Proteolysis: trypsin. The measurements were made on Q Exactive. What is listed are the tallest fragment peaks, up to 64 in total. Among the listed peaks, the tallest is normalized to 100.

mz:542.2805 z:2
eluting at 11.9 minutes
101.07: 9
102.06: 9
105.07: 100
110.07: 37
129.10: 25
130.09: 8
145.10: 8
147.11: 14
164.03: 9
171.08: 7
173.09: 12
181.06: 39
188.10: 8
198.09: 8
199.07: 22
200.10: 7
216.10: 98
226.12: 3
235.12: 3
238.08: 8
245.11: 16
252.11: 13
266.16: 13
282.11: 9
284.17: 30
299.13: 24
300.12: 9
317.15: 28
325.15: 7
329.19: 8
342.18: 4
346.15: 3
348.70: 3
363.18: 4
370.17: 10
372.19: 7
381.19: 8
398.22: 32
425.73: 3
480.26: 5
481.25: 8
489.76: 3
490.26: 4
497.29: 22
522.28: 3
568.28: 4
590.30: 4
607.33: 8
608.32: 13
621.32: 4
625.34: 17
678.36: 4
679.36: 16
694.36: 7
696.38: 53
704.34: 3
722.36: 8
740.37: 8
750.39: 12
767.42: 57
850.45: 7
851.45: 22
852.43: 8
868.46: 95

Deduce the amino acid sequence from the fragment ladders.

Given a precursor m/z of 542.2805 and a charge of 2+, the neutral mass equals 1082.546 Da.

From the C-terminus, the y series, with water plus one proton (19.018) as its origin:
y1 147.11: +128.09 = K
y2 284.17: +137.06 = H
y3 398.22: +114.05 = N
y4 497.29: +99.07 = V
y5 625.34: +128.05 = Q
y6 696.38: +71.04 = A
y7 767.42: +71.04 = A
y8 868.46: +101.04 = T
MH+ minus the last y ion: 215.09 = a gap that could be N + T, or Q + S

b series, read from the N-terminus, beginning at a proton (1.007):
b2 216.10: +215.09 = a gap that could be N + T, or Q + S
b3 317.15: +101.05 = T

These steps get as far as [215.09 Da]TAAQVNHK, leaving the gaps open.

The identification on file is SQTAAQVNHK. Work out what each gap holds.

- SQ: calculated 215.091, observed 215.09
Whole peptide: calculated 1082.547 Da, measured 1082.546.

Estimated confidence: 0.99
Assignments: 101.07 -> imm Q, 110.07 -> imm H, 129.10 -> y1-18, 130.09 -> y1-17, 145.10 -> internal TA-28, 147.11 -> y1, 173.09 -> internal TA, 188.10 -> a2, 198.09 -> b2-18, 199.07 -> b2-17, 200.10 -> internal AQ, 216.10 -> b2, 252.11 -> internal NH, 266.16 -> y2-18, 284.17 -> y2, 299.13 -> b3-18, 300.12 -> b3-17, 317.15 -> b3, 342.18 -> internal QVN, 348.70 -> y6^2, 370.17 -> b4-18, 372.19 -> internal QTAA, 381.19 -> y3-17, 398.22 -> y3, 425.73 -> y8-18^2, 489.76 -> y9-18^2, 497.29 -> y4, 608.32 -> y5-17, 625.34 -> y5, 679.36 -> y6-17, 696.38 -> y6, 750.39 -> y7-17, 767.42 -> y7, 850.45 -> y8-18, 851.45 -> y8-17, 868.46 -> y8